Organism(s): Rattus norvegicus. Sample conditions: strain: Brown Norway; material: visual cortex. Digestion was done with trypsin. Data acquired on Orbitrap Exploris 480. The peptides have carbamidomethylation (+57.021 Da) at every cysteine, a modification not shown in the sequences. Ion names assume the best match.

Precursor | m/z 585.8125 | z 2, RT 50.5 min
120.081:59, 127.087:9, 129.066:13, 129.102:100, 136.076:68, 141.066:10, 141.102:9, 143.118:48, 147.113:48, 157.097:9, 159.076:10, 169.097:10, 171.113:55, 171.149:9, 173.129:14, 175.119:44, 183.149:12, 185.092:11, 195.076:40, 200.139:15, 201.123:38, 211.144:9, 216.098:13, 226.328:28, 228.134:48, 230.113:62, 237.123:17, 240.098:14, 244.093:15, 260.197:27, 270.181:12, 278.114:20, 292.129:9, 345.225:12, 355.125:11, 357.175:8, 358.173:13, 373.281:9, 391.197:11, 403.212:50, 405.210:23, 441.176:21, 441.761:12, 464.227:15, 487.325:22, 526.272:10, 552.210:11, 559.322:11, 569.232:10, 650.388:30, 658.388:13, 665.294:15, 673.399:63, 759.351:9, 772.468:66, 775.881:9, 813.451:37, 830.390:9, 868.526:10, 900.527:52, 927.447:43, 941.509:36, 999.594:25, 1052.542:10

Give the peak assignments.
147.113 [y1]; 260.197 [y2]; 373.281 [y3]; 487.325 [y4]; 650.388 [y5]; 813.451 [y6]; 941.509 [y7]; 230.113 [b2]; 358.173 [b3]; 129.102 [y1-18]; 1052.542 [y8-17]; 391.197 [internal YNI]; 441.176 [internal YYN]; 569.232 [internal QYYN]; 136.076 [immonium Y]

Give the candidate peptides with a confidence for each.
TQQYYNILK
How sure: firm, 99%
Probably co-isolated: AVVQVSQIVAR (2+, m/z 585.35): 171.113 [b2]; 175.119 [y1]; 270.181 [b3]; 345.225 [y3]; 673.399 [y6]; 772.468 [y7]; 900.527 [y8]; 999.594 [y9]